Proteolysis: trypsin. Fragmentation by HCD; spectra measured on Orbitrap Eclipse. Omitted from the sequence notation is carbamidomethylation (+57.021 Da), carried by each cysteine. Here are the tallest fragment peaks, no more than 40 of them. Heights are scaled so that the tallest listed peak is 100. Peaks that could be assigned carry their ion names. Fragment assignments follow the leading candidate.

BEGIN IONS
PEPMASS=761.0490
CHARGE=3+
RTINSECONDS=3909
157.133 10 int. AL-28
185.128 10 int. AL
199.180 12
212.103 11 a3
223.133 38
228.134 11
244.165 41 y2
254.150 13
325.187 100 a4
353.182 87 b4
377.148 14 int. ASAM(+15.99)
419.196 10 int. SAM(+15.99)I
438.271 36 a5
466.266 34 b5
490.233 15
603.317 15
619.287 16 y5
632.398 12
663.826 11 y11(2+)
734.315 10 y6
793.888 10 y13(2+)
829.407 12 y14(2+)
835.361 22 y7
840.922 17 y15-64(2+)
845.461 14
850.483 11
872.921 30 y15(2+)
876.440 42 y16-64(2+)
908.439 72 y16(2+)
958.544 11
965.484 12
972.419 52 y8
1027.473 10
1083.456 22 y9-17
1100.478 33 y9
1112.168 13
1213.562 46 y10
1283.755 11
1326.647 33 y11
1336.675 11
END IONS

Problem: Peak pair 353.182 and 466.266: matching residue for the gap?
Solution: A gap of 113.084 fits leucine or isoleucine (L/I), residue mass 113.084.

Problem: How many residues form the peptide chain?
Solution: 21 amino acid residues.

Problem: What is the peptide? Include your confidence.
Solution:
  (-17.03)-QGALIASAM(+15.99)ILIQHTDQSCPK (confidence 99%)

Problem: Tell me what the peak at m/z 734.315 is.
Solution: At m/z 734.315 the ion is y6, which denotes the last 6 residues (DQSCPK), charge 1+.

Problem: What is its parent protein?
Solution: 26S proteasome non-ATPase regulatory subunit 1 (Rpn2, Q9V3P6), residues 701 to 721.